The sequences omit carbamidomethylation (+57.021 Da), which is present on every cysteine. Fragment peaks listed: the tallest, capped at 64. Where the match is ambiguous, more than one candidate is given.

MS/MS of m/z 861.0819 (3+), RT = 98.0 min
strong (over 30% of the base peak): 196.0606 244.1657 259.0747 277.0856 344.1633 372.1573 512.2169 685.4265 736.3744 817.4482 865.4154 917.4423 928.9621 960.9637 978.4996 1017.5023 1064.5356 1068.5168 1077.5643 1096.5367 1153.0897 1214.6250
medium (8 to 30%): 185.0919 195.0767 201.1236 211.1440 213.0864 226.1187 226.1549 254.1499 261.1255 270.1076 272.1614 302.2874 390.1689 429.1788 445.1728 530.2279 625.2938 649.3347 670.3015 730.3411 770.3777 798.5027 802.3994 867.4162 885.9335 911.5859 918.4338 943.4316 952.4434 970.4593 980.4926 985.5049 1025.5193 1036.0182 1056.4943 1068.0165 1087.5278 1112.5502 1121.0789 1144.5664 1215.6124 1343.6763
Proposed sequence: EM[Oxidation]IGTISTEM[Oxidation]LEHVLESFAQGAR
How sure: firm, 99%
Other contenders: n/a
Error: +1.5 ppm
Share of listed intensity explained: 60%
Matched peaks:
- 201.12: int(IS)
- 213.09: b2-64
- 254.15: int(IGT-18)
- 259.07: b2-18
- 261.13: int(M[Oxidation]I)
- 272.16: int(IGT)
- 277.09: b2
- 372.16: b3-18
- 390.17: b3
- 429.18: b4-18
- 530.23: b5-18
- 730.34: b7-18
- 736.37: y7
- 802.40: y14(2+)
- 865.42: y8
- 917.44: y16(2+)
- 928.96: y17-64(2+)
- 952.44: y17-17(2+)
- 960.96: y17(2+)
- 978.50: y9
- 985.50: y18-64(2+)
- 1017.50: y18(2+)
- 1064.54: y20-64(2+)
- 1068.02: y19(2+)
- 1068.52: y19(2+) iso1
- 1077.56: y10
- 1087.53: y20-18(2+)
- 1096.54: y20(2+)
- 1144.57: y21-17(2+)
- 1214.63: y11
- 1343.68: y12

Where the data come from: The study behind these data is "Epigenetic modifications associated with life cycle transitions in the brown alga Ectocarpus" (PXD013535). Sample from Ectocarpus siliculosus. Recorded for this sample: strain: Ec32; material: histones from isolated nuclei; extract: acid-extracted histones, SDS-PAGE gel band, protease digest. Enzyme: trypsin. Note that the data were acquired on Q Exactive HF-X with HCD fragmentation.